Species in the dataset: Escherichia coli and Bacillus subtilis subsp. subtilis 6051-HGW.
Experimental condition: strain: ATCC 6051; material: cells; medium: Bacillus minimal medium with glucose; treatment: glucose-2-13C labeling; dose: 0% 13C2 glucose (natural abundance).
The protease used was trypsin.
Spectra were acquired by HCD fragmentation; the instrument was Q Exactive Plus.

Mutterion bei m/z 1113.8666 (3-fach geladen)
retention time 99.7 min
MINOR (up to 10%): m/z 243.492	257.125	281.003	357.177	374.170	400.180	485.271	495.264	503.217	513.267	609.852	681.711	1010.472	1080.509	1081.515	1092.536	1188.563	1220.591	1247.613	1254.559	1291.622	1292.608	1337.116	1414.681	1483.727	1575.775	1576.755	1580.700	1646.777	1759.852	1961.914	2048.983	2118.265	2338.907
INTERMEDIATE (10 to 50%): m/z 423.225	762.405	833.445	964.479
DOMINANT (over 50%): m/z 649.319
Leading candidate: IGADGVMAEVHPDPSVALSDSAQQMAIPEFEK
Certainty: 99%
Modifications: none
Formula: C144H227N37O50S2
Monoisotopic mass: 3338.5799 Da
Precursor mass error: -0.6 ppm
Explained intensity: 86%
Cleavages seen: 16 of 31
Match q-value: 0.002
Species: Bacillus subtilis
Neutral mass: 3338.578 Da
Residues the ladder does not order: I1-D4, G5-V6, M7-H11, P12-D13, P14-V16, S19-D20, P28-E29, F30-K32
What each peak is: 649.319 = y5, 833.445 = y7, 762.405 = y6, 964.479 = y8, 423.225 = y3, 1092.536 = y9, 2048.983 = b21, 1292.608 = b13, 1220.591 = y10, 1291.622 = y11, 513.267 = b6, 1580.700 = y14, 1576.755 = y30-NH3++, 357.177 = b4, 1646.777 = b17, 1575.775 = b16, 1188.563 = b24++, 1080.509 = b11, 257.125 = int QQ, 495.264 = b6-H2O, 1961.914 = b20, 1483.727 = y28-NH3++, 485.271 = a6, 374.170 = int PEF, 1337.116 = b27-H2O++, 1759.852 = b18